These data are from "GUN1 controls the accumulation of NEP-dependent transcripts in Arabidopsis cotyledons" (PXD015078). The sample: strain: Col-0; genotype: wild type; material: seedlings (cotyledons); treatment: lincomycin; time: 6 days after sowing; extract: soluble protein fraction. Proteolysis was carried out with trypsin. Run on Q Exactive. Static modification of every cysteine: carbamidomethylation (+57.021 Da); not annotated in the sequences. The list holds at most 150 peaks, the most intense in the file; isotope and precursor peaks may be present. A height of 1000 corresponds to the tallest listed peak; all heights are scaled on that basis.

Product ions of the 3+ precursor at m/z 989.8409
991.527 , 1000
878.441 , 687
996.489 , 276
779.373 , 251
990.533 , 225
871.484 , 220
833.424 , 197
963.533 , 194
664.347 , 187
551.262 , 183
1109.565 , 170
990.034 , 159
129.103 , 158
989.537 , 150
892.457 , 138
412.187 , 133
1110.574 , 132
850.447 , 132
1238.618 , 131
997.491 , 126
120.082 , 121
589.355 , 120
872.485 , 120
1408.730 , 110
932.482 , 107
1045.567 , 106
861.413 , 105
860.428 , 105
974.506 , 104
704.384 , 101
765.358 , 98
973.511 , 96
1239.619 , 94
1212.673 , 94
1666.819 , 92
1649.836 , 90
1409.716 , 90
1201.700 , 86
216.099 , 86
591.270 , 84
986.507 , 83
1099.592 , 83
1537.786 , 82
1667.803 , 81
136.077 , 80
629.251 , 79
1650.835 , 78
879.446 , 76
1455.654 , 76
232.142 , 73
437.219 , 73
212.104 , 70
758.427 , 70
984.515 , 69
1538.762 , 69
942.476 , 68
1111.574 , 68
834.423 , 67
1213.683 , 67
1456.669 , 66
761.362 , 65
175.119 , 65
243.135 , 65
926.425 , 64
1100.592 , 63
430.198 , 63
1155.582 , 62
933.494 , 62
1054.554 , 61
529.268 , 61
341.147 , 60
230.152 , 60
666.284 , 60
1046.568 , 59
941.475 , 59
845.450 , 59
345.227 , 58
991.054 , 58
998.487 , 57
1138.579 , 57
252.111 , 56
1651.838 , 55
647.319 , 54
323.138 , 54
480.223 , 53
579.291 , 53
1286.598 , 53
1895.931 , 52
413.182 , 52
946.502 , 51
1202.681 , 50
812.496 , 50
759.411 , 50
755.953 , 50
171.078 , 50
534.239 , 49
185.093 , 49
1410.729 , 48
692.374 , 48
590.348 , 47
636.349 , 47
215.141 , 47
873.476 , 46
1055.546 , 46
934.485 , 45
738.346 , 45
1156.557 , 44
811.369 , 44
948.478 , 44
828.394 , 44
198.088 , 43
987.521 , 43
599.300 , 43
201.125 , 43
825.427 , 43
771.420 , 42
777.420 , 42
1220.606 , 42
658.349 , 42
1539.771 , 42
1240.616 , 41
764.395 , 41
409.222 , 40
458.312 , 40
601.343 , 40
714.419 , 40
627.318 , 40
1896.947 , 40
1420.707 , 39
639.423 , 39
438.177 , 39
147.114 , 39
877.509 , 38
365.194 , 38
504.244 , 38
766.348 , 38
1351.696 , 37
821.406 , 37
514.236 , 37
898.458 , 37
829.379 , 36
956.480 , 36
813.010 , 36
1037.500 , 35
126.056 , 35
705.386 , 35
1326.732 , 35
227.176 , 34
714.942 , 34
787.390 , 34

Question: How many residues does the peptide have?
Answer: A total of 26 residues.

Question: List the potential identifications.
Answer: {"QSTNNTSLLITKEEGLELYEDMILGR": "very high"}

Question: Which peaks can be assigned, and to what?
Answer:
* 136.08 = Y immonium
* 175.12 = y1
* 198.09 = b2-H2O
* 216.10 = b2
* 232.14 = y2
* 345.23 = y3
* 413.18 = b4-H2O
* 458.31 = y4
* 589.36 = y5
* 629.25 = b6-NH3
* 704.38 = y6
* 705.39 = y6 13C
* 828.39 = b8-H2O
* 829.38 = b8-NH3
* 833.42 = y7
* 834.42 = y7 13C
* 941.48 = b9-H2O
* 942.48 = b9-NH3
* 948.48 = y16²⁺
* 986.51 = b18²⁺
* 996.49 = y8
* 997.49 = y8 13C
* 998.49 = y8 13C2
* 1054.55 = b10-H2O
* 1109.57 = y9
* 1110.57 = y9 13C
* 1111.57 = y9 13C2
* 1220.61 = y10-H2O
* 1238.62 = y10
* 1239.62 = y10 13C
* 1240.62 = y10 13C2
* 1351.70 = y11
* 1408.73 = y12
* 1537.79 = y13
* 1666.82 = y14
* 1895.93 = y16
* 1896.95 = y16 13C

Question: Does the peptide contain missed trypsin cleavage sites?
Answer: The peptide has 1, after K12.